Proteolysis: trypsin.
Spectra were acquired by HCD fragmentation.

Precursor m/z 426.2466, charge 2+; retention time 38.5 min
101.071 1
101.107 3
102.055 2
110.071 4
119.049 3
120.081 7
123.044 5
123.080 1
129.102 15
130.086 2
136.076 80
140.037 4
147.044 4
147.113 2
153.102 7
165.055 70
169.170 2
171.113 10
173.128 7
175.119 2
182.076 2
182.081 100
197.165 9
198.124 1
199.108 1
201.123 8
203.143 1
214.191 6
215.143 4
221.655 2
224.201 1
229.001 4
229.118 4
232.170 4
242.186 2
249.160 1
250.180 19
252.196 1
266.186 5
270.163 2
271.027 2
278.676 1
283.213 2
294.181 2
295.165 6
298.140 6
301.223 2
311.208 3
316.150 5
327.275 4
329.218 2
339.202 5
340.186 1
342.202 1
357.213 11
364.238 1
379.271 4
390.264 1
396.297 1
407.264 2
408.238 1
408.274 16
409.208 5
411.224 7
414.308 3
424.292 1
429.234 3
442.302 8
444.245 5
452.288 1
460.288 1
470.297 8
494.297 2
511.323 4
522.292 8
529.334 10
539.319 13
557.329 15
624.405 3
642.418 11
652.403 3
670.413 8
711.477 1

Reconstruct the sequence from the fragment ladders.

The neutral mass calculated from the precursor m/z 426.2466 and charge 2+ is 850.479 Da.

b ladder from the N-terminus, baseline proton = 1.007:
b2 242.186: +241.179 = possibly K + L/I
b3 357.213: +115.027 = D
b4 470.297: +113.084 = L/I
b5 557.329: +87.032 = S
b6 670.413: +113.084 = L/I
Step from the final b ion to the whole peptide (MH+ - H2O): 163.06 = Y

So far the sequence reads <gap 241.179>DLSLY, with masses in place of the unread parts. Read L as L or I.

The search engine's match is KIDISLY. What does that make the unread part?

241.179: KI, 241.179 by calculation
Calculated mass 850.480 Da; observed 850.479 Da.

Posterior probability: 0.98
Fragment assignments:
182.081 → y1+
295.165 → y2+
242.186 → b2+
357.213 → b3+
470.297 → b4+
557.329 → b5+
670.413 → b6+
339.202 → b3-H2O+
340.186 → b3-NH3+
452.288 → b4-H2O+
539.319 → b5-H2O+
270.163 → b5-H2O++
652.403 → b6-H2O+
101.107 → a1+
214.191 → a2+
329.218 → a3+
442.302 → a4+
529.334 → a5+
642.418 → a6+
173.128 → int IS-CO
201.123 → int IS
229.118 → int ID
298.140 → int DIS-H2O
316.150 → int DIS
342.202 → int IDI
429.234 → int IDIS
136.076 → immonium Y